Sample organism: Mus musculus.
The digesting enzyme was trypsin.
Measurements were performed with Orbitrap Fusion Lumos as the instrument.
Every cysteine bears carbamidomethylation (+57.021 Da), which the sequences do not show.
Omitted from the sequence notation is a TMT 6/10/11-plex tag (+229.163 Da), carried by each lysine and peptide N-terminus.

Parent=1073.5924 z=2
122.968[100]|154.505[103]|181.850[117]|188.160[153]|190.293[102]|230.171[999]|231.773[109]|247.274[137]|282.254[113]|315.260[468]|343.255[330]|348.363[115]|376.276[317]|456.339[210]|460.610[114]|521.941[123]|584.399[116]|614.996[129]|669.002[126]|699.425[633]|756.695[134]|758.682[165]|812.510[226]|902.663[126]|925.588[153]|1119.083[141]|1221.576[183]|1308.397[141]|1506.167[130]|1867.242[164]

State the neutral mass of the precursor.
Multiplying (m/z − 1.00728) by 2 gives a neutral mass of 2145.170 Da.

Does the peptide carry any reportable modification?
Nope.

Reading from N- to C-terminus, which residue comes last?
Lysine (K).

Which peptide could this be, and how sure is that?
LLQDLLSEEENQEK, 99%

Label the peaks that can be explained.
- 376.276: y1 +K
- 1221.576: y8
- 343.255: b1 +L
- 456.339: b2 +L
- 584.399: b3 +Q
- 699.425: b4 +D
- 812.510: b5 +L
- 925.588: b6 +L
- 315.260: a1
- 230.171: tag ion

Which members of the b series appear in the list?
b1, b2, b3, b4, b5 and b6.

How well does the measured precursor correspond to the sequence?
Against the calculated m/z of 1073.5858, the error is +6.1 ppm.

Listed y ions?
y1 and y8.